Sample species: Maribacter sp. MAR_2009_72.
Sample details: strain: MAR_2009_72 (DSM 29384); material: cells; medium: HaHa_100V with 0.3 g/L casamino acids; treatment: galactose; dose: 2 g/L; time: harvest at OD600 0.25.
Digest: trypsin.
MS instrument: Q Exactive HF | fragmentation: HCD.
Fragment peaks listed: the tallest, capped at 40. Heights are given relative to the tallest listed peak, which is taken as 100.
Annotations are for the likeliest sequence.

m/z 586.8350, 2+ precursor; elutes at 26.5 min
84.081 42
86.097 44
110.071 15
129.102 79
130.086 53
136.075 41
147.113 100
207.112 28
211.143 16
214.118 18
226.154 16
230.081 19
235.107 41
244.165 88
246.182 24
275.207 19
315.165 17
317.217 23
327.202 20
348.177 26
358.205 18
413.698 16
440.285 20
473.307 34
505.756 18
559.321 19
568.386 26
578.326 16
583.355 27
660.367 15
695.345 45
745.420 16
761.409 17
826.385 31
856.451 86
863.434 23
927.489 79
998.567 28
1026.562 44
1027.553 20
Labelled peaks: 147.113 (y1 +K), 246.182 (y2 +V), 317.217 (y3 +A), 583.355 (b5), 856.451 (b8 +TGD), 927.489 (b9 +A), 1026.562 (b10 +V), 129.102 (y1-H2O), 130.086 (y1-NH3), 998.567 (a10), 578.326 (precursor-NH3++), 84.081 (imm(K-NH3)), 86.097 (imm(L/I))
Suggested sequence: RIEAITGDAVK (0.90)
PTMs: none | Molecular formula: C50H89N15O17 | Monoisotopic mass: 1171.6561 Da | Share of listed intensity explained: 49% | Bond coverage: 4 of 10 | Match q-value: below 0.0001
Further peaks fit a co-eluting peptide: VNTISQSPTATTAGQGVK, charge 3, m/z 587.31; its peaks: 214.118 (b2), 315.165 (b3), 559.321 (y6), 660.367 (y7), 761.409 (y8)